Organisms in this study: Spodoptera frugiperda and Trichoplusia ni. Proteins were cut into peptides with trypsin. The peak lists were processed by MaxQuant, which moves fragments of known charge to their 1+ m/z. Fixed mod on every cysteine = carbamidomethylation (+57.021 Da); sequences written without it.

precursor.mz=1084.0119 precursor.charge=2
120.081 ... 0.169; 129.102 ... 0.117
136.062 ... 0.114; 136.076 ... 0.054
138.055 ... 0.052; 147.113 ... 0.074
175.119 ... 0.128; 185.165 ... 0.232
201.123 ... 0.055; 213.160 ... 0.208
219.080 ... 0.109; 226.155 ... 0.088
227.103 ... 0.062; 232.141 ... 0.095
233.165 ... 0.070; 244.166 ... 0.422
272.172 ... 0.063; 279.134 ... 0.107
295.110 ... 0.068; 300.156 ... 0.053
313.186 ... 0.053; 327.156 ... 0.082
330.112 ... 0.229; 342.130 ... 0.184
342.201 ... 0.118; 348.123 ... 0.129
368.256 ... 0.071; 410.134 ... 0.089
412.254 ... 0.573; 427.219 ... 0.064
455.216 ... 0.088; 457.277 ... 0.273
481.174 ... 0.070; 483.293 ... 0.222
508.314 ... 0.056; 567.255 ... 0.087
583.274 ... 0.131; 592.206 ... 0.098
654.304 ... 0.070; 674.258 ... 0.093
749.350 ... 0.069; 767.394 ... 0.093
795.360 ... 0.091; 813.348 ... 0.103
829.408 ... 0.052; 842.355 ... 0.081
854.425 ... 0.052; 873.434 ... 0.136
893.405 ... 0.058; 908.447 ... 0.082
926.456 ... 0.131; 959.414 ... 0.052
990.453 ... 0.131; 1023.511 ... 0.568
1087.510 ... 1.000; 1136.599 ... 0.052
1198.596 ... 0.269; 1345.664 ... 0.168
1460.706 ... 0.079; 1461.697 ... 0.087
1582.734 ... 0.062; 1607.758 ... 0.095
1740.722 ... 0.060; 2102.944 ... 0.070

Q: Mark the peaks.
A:
y4	412.254
y2	244.166
y12	1198.596
a2	185.165
int EAM[Oxidation]-H2O	330.112
y5	483.293
b2	213.160
Imm-F	120.081
y13	1345.664
y9	873.434
int EAM[Oxidation]	348.123
b3	342.201
y1-H2O	129.102
y15	1607.758
y2-H2O	226.155
y1	147.113
int AM[Oxidation]FD	481.174
int VEA	300.156

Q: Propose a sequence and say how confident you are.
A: LVEAM[Oxidation]FDFLPDSSSEAPAPK - high, 99%

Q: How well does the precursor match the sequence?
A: The calculated m/z comes out at 1084.0168, for an error of -4.5 ppm.

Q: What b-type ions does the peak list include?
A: b2 and b3.

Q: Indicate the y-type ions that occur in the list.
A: y1, y2, y4, y5, y9, y12, y13 and y15.